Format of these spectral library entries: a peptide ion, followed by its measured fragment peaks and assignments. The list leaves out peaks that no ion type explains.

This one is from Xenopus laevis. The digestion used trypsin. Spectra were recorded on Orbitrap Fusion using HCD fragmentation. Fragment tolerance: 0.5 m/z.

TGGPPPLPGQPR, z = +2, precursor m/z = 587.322
175.15 18 y1
216.02 20 b3
313.16 15 b4
383.15 7 y3-17
410.18 11 b5
431.29 58 y8(2+)
457.22 10 y4
479.87 76 y9(2+)
554.27 58 y5
555.23 22 y5 isotope
602.24 8 b7-18
620.33 8 b7
667.47 11 y6
717.28 11 b8
764.29 57 y7
861.34 100 y8
862.37 65 y8 isotope
958.43 6 y9
Chance of being right: 0.99

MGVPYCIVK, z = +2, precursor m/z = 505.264
129.09 23 y1-18
136.08 12 immonium Y
147.04 18 y1
188.97 93 b2
260.16 9 a3
288.17 16 b3
359.30 12 y3
361.72 33 y6(2+)
548.15 8 b5
625.20 14 y5
704.27 6 y6-18
722.25 100 y6
723.24 48 y6 isotope
821.41 4 y7
878.33 18 y8
Chance of being right: 0.99

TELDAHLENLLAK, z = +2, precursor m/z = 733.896
129.10 100 y1-18
147.11 62 y1
203.05 36 a2
218.14 53 y2
231.12 49 b2
331.21 25 y3
444.05 22 y4
512.18 22 b5-18
529.99 23 b5
667.14 38 b6
687.23 29 y6
800.37 27 y7
937.37 46 y8
1023.33 40 b9
1123.56 25 y10
1136.45 53 b10
1137.43 20 b10 isotope
1236.55 18 y11
Chance of being right: 0.99

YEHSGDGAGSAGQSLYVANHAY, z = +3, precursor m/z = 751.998
136.05 75 immonium Y
235.09 19 y2-18
390.16 78 y3
429.99 24 b3
504.09 32 y4
536.13 26 b12-18(2+)
557.20 27 y5-18
575.11 83 y5
576.12 27 y5 isotope
652.90 36 b14(2+)
656.28 53 y6-18
674.22 78 y6
817.21 40 b8
837.27 100 y7
874.16 43 b9
875.12 24 b9 isotope
950.45 30 y8
951.49 23 y8 isotope
961.25 38 b10
1032.35 35 b11
1037.32 63 y9
1089.30 30 b12
1090.34 26 b12 isotope
1217.31 20 b13
1218.40 12 b13 isotope
1222.62 17 y11
1223.52 13 y11 isotope
1287.39 22 b14-17
Chance of being right: 0.99